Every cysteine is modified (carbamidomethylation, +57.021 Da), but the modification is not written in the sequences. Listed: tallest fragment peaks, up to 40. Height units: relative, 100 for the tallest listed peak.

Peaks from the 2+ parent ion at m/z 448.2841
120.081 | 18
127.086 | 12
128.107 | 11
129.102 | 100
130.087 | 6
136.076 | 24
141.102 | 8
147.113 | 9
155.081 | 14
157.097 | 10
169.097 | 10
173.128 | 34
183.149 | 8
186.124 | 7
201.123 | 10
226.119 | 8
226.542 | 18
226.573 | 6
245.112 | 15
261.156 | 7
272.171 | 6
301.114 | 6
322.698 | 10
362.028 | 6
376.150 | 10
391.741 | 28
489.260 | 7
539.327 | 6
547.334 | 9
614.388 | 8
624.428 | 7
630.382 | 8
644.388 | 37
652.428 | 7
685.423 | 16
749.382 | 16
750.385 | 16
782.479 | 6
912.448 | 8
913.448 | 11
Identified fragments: 147.113 [y1 +K], 614.388 [y5], 685.423 [y6 +A], 782.479 [y7 +P], 391.741 [y7^2], 129.102 [y1-H2O], 130.087 [y1-NH3], 183.149 [a2]
What it could be:
* LPALEKPK 80%
Observed mass: 894.554 Da

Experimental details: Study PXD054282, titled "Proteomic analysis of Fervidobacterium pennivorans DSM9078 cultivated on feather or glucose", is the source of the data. The sample was obtained from Fervidobacterium pennivorans DSM 9078. Sample details: strain: DSM 9078; genome: CP003260. Enzyme used for proteolysis: trypsin. For these measurements the instrument was Orbitrap Exploris 480.